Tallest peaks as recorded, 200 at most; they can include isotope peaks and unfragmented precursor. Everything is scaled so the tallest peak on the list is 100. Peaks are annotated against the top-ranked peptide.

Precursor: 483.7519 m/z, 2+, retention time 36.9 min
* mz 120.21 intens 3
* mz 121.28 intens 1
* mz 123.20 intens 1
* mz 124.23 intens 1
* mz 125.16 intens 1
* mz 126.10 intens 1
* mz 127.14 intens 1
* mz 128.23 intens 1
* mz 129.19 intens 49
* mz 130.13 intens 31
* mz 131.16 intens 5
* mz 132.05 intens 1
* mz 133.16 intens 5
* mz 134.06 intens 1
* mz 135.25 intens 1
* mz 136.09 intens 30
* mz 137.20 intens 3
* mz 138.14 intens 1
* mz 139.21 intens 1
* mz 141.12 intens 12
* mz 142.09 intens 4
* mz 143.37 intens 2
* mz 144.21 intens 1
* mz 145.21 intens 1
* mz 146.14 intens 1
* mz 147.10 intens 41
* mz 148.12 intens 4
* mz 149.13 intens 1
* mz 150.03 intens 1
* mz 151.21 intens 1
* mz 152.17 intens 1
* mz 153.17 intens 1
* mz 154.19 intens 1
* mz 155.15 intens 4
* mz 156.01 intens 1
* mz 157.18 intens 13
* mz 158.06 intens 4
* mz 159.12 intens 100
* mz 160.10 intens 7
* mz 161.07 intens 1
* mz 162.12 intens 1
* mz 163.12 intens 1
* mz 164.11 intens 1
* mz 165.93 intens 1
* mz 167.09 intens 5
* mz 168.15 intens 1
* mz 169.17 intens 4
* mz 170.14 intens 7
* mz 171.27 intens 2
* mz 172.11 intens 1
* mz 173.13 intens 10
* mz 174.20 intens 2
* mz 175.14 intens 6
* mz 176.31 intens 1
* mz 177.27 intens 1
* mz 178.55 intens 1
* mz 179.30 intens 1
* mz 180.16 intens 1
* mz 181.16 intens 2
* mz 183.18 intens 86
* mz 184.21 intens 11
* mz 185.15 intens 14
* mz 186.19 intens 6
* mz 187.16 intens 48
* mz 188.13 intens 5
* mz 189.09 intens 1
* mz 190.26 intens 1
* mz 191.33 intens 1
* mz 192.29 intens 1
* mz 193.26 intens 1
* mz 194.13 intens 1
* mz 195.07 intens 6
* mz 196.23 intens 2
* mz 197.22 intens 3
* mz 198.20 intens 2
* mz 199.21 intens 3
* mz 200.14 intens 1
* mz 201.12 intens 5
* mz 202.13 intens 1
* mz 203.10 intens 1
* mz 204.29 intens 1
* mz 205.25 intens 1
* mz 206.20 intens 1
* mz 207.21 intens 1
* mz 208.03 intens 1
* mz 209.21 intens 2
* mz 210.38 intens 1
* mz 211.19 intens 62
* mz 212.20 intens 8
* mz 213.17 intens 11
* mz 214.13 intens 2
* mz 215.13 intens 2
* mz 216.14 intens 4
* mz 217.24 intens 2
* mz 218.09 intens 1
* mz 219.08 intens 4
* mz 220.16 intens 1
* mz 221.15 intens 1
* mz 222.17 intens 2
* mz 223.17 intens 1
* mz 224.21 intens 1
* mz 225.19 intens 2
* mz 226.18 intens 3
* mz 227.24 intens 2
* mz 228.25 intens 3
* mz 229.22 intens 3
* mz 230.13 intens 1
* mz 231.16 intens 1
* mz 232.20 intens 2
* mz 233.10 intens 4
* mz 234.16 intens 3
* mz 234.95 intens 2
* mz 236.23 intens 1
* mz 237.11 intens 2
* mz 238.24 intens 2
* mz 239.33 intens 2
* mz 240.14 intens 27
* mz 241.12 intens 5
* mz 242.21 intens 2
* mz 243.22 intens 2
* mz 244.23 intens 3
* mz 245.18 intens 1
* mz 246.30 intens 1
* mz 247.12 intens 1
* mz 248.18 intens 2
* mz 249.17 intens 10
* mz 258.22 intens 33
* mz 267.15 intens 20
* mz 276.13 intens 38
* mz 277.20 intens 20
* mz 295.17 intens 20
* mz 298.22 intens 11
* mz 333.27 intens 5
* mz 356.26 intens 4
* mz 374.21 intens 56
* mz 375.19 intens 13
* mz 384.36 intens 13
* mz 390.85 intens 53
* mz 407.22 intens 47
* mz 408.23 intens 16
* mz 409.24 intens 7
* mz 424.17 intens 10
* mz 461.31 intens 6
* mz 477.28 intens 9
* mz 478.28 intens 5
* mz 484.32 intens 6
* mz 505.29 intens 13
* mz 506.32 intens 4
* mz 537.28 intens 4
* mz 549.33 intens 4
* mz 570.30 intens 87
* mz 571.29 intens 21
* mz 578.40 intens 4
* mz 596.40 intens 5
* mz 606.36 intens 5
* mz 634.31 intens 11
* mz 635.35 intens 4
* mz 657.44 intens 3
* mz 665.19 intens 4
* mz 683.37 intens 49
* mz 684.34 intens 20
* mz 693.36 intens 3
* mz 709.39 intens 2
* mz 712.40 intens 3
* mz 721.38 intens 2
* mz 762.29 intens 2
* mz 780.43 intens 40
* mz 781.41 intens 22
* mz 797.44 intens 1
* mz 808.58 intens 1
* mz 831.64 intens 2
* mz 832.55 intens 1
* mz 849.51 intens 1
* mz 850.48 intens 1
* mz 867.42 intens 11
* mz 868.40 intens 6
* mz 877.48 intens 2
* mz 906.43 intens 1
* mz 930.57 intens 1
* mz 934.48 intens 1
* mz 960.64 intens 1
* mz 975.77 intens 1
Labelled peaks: [(129.19, "y_1-H2O"), (136.09, "immonium Y"), (147.10, "y_1"), (159.12, "a_2"), (169.17, "b_2-H2O"), (187.16, "b_2"), (258.22, "y_2-H2O"), (267.15, "b_3-NH3"), (276.13, "y_2"), (390.85, "y_6^2+"), (407.22, "y_3"), (408.23, "y_3 M+1"), (570.30, "y_4"), (571.29, "y_4 M+1"), (683.37, "y_5"), (684.34, "y_5 M+1"), (780.43, "y_6"), (781.41, "y_6 M+1"), (867.42, "y_7"), (868.40, "y_7 M+1")]
Assignment: VSPLYMEK - confident
Modified residues: none | Chemical formula: C44H71N9O13S | Error: +0.0 ppm | Explained intensity: 49% | Bond coverage: 7 of 7 | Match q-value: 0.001 | Neutral mass: 965.489 Da | Residues whose order the peaks leave open: none

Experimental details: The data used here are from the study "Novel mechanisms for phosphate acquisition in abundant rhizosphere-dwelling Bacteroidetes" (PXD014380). organism=Flavobacterium sp. 316. Cultures in Minimal A medium (glucose) with 1.4 mM or 50 µM KH2PO4, harvested mid-exponential (~18 h); tryptic peptides, nanoLC reversed phase C18 (PepMap), Orbitrap Fusion, HCD with ion trap MS2, label-free quantification (MaxQuant). Sample details: strain: DSM2064 (UW101); treatment: phosphate deplete; dose: 50 µM KH2PO4; medium: Minimal A medium with glucose. Digestion: trypsin. MS/MS acquired on Orbitrap Fusion ETD. Expect fragment mass errors of up to 0.5 m/z.